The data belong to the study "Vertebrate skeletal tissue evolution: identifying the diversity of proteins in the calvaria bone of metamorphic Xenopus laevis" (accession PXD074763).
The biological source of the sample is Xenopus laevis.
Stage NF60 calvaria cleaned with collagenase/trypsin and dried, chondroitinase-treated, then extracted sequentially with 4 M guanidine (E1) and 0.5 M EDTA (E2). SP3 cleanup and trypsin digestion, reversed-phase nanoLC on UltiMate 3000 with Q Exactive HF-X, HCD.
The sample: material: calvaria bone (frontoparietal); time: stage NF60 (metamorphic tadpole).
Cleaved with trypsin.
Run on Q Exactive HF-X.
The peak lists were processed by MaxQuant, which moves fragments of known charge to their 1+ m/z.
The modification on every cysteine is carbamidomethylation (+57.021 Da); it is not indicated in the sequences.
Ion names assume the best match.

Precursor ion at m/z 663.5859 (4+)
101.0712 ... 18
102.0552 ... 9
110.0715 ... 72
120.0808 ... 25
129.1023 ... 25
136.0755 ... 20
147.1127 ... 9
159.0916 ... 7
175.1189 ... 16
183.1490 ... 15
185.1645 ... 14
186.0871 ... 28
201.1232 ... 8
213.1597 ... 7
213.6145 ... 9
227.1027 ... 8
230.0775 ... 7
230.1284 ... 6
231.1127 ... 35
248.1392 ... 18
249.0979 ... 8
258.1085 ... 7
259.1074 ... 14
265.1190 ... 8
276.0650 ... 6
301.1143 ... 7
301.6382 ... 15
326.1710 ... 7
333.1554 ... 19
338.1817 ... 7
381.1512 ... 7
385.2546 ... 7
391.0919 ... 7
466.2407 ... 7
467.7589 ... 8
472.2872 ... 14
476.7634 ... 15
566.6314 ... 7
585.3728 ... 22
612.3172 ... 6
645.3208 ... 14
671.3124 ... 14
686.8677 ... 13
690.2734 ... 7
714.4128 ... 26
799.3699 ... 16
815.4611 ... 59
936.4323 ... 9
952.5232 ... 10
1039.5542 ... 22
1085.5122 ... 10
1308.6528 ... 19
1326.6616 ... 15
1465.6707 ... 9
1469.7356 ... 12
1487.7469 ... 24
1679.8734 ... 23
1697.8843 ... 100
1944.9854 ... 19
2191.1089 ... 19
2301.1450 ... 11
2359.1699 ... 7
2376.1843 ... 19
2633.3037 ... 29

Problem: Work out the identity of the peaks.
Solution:
  101.07 a(1)
  102.06 immonium E
  110.07 immonium H
  120.08 immonium F
  136.08 immonium Y
  175.12 y(1)
  186.09 int(GQ)
  201.12 int(LS)
  248.14 a(2)
  259.11 b(2)-NH3
  326.17 int(PID)
  333.16 b(3)
  338.18 int(LSH)
  381.15 int(DQH)
  385.25 y(3)
  467.76 y(8)-H2O²⁺
  472.29 y(4)
  476.76 y(8)²⁺
  566.63 y(15)³⁺
  585.37 y(5)
  612.32 y(16)³⁺
  671.31 b(6)-H2O
  686.87 y(12)²⁺
  714.41 y(6)
  799.37 b(7)-H2O
  815.46 y(7)
  936.43 b(8)-H2O
  952.52 y(8)
  1039.55 y(9)
  1469.74 y(13)-H2O
  1487.75 y(13)
  1679.87 y(15)-H2O
  1697.88 y(15)
  1944.99 y(17)-H2O
  2191.11 y(19)
  2301.15 y(20)-H2O
  2359.17 y(21)-NH3
  2376.18 y(21)

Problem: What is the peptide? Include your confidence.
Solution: QFGQLDQHPIDGYLSHTELSPLR 0.99

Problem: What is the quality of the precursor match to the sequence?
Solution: Calculated m/z: 663.5858; error: +0.2 ppm.

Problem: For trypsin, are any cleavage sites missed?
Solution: None present.

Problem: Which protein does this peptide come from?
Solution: SPARC (sparc, P36378), residues 231 to 253 (not unique: other genes encoding it, 2).

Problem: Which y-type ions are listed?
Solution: y1, y3, y4, y5, y6, y7, y8, y9, y12, y13, y15, y16, y19 and y21.